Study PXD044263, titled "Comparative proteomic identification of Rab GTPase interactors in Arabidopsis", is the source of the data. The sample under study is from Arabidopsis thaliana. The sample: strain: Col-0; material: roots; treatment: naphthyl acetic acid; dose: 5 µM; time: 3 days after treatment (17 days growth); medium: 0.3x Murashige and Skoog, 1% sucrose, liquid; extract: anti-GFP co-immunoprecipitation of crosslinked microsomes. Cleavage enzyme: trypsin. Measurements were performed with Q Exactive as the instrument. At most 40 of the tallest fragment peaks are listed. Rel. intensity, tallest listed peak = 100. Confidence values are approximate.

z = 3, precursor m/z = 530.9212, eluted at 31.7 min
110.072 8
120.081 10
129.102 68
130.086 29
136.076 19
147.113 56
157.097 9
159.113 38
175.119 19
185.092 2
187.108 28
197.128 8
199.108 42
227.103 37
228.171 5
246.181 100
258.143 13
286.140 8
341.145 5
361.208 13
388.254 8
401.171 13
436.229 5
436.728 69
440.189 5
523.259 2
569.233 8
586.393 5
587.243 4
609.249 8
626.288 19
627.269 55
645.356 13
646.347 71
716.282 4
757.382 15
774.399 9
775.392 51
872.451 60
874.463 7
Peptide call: EGRDEEC(cam)EVVLQK
ID confidence: fairly high
Next best: none
PTMs: carbamidomethylation on C7; Calculated mass: 1589.7355 Da; Matched intensity: 21%; Cleavages seen: 5 of 12
Labelled peaks: {"y1-H2O": 129.102, "y1-NH3": 130.086, "y1": 147.113, "y2-NH3": 258.143, "y3": 388.254, "b4-H2O": 440.189, "b5-H2O": 569.233, "y5": 586.393, "b5": 587.243, "b6": 716.282}